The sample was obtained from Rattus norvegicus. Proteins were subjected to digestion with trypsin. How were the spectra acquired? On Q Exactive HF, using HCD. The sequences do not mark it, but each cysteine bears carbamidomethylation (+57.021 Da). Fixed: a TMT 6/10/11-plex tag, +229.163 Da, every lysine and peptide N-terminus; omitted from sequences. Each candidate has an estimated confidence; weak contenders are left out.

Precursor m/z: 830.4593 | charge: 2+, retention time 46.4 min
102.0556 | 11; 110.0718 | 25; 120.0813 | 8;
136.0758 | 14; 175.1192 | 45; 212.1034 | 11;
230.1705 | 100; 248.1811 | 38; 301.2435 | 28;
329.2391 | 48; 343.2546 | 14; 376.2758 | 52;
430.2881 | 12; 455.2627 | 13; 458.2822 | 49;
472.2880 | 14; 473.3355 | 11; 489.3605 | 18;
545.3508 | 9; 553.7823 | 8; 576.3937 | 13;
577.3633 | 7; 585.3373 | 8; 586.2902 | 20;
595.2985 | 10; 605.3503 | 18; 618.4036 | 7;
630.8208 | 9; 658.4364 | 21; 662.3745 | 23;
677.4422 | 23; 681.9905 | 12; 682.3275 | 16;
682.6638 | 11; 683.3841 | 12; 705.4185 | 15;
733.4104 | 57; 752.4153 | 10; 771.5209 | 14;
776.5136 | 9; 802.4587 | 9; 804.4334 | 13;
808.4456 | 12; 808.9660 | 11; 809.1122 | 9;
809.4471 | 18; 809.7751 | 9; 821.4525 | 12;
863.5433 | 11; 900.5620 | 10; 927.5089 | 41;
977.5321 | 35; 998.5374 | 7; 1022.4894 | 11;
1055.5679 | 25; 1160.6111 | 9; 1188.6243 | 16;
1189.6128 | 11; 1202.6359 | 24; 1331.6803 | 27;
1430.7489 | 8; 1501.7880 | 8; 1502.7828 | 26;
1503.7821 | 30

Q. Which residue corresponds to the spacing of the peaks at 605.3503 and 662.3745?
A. Gap 57.0242: glycine (G), residue mass 57.0215.

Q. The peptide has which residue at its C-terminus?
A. Residue: arginine (R).

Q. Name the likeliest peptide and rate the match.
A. VEFGAPFPNPTVR (confidence 0.99)

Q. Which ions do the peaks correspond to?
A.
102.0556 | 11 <Imm-E>; 110.0718 | 25 <unassigned>; 120.0813 | 8 <Imm-F>;
136.0758 | 14 <unassigned>; 175.1192 | 45 <y1>; 212.1034 | 11 <int(PN)>;
230.1705 | 100 <whole tag>; 248.1811 | 38 <unassigned>; 301.2435 | 28 <a1>;
329.2391 | 48 <b1>; 343.2546 | 14 <unassigned>; 376.2758 | 52 <unassigned>;
430.2881 | 12 <a2>; 455.2627 | 13 <y4-NH3>; 458.2822 | 49 <b2>;
472.2880 | 14 <y4>; 473.3355 | 11 <unassigned>; 489.3605 | 18 <unassigned>;
545.3508 | 9 <unassigned>; 553.7823 | 8 <unassigned>; 576.3937 | 13 <unassigned>;
577.3633 | 7 <unassigned>; 585.3373 | 8 <unassigned>; 586.2902 | 20 <unassigned>;
595.2985 | 10 <unassigned>; 605.3503 | 18 <b3>; 618.4036 | 7 <unassigned>;
630.8208 | 9 <unassigned>; 658.4364 | 21 <unassigned>; 662.3745 | 23 <b4>;
677.4422 | 23 <unassigned>; 681.9905 | 12 <unassigned>; 682.3275 | 16 <unassigned>;
682.6638 | 11 <unassigned>; 683.3841 | 12 <y6>; 705.4185 | 15 <a5>;
733.4104 | 57 <b5>; 752.4153 | 10 <unassigned>; 771.5209 | 14 <unassigned>;
776.5136 | 9 <unassigned>; 802.4587 | 9 <unassigned>; 804.4334 | 13 <unassigned>;
808.4456 | 12 <unassigned>; 808.9660 | 11 <unassigned>; 809.1122 | 9 <unassigned>;
809.4471 | 18 <unassigned>; 809.7751 | 9 <unassigned>; 821.4525 | 12 <prec-H2O++>;
863.5433 | 11 <unassigned>; 900.5620 | 10 <unassigned>; 927.5089 | 41 <y8>;
977.5321 | 35 <b7>; 998.5374 | 7 <y9>; 1022.4894 | 11 <unassigned>;
1055.5679 | 25 <y10>; 1160.6111 | 9 <unassigned>; 1188.6243 | 16 <b9>;
1189.6128 | 11 <unassigned>; 1202.6359 | 24 <y11>; 1331.6803 | 27 <y12>;
1430.7489 | 8 <unassigned>; 1501.7880 | 8 <unassigned>; 1502.7828 | 26 <unassigned>;
1503.7821 | 30 <unassigned>

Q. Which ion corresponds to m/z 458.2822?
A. Ion b2 is the peak at m/z 458.2822: the first 2 residues (VE), charge 1+.

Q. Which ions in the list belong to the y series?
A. y1, y4, y6, y8, y9, y10, y11 and y12.

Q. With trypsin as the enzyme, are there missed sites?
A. None present.

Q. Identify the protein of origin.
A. Insulin receptor substrate 4 (AABR07040887.1, A0ABK0LYC9), residues 891 to 903 (other genes whose proteins hold it: 1).